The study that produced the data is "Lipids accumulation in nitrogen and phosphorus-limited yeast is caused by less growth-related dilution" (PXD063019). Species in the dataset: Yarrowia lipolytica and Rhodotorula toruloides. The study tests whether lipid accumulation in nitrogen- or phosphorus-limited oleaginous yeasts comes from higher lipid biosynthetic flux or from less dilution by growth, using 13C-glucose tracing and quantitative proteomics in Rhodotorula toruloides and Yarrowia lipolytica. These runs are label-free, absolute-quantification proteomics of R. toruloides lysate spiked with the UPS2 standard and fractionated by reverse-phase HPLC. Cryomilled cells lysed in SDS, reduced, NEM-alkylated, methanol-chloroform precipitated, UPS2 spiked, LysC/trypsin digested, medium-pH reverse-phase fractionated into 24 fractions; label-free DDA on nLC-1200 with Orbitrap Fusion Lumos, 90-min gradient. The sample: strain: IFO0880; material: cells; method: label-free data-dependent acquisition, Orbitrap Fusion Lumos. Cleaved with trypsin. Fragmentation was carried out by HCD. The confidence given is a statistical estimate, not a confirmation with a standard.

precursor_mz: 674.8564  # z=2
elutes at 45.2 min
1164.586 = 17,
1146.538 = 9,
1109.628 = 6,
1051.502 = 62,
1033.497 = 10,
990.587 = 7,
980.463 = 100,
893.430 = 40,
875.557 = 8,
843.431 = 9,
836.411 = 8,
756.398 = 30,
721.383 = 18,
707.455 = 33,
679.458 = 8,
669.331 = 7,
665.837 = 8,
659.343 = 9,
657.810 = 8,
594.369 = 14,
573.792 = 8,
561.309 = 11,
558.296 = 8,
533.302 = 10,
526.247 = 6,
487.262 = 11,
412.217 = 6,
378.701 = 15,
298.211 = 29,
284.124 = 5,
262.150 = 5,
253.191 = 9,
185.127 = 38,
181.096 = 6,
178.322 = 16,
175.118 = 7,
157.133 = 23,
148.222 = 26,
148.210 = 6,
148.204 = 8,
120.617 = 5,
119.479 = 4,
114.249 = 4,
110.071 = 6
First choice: LALASGDSTSALSR [confident]
Mods: none
Chemical formula: C55H97N17O22
Calculated mass: 1347.6994 Da
Precursor mass error: -0.9 ppm
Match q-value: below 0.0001
Observed mass: 1347.698 Da
Order taken from the database: L1-A2, S8-T9, S10-L12
Identified fragments:
175.118 y1
262.150 y2
533.302 y5
721.383 y7
836.411 y8
893.430 y9
980.463 y10
1051.502 y11
526.247 y11^2
1164.586 y12
185.127 b2
298.211 b3
1033.497 y11-18
573.792 y12-18^2
157.133 a2